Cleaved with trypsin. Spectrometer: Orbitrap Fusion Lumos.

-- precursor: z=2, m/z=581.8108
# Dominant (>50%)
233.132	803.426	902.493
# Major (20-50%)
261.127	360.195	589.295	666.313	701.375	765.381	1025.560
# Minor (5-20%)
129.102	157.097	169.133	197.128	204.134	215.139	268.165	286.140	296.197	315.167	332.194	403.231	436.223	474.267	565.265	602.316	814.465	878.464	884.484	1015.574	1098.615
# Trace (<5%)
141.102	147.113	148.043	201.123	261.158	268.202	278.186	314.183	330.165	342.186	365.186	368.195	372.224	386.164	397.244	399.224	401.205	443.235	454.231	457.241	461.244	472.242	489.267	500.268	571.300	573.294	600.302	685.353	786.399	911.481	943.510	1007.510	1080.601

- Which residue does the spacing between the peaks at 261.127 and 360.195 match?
  They sit 99.068 apart, and that matches valine (V) (residue mass 99.068).

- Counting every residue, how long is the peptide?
  A total of 11 residues.

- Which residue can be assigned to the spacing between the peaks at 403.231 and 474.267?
  Gap 71.036: alanine (A), residue mass 71.037.

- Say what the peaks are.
  y1-H2O 129.102
y1 147.113
b2-CH4SO 197.128
VT internal 201.123
y2 204.134
TI internal 215.139
a2 233.132
b2 261.127
b3-CH4SO 296.197
y3-H2O 314.183
y3-NH3 315.167
TID internal 330.165
y3 332.194
b3-H2O 342.186
b3 360.195
DAAQ internal 386.164
b4-CH4SO 397.244
TIDA internal 401.205
y4 403.231
b4-H2O 443.235
y5-NH3 457.241
b4 461.244
y5 474.267
parent-NH3(2+) 573.294
y6 589.295
y7-NH3 685.353
y8-NH3 786.399
y8 803.426
y9-H2O 884.484
y9 902.493
y10 1015.574

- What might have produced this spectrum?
  M[Oxidation]LVTIDAAQGK 0.99

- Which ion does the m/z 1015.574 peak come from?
  The peak at m/z 1015.574 comes from y10, that is, the last 10 residues (LVTIDAAQGK), charge 1+.

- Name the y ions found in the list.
  y1, y2, y3, y4, y5, y6, y8, y9 and y10.

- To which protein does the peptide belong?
  Pyruvate kinase (pyk, Q99TG5), residues 566 to 576.

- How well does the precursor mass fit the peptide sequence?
  The error is +0.6 ppm relative to the theoretical m/z of 581.8105.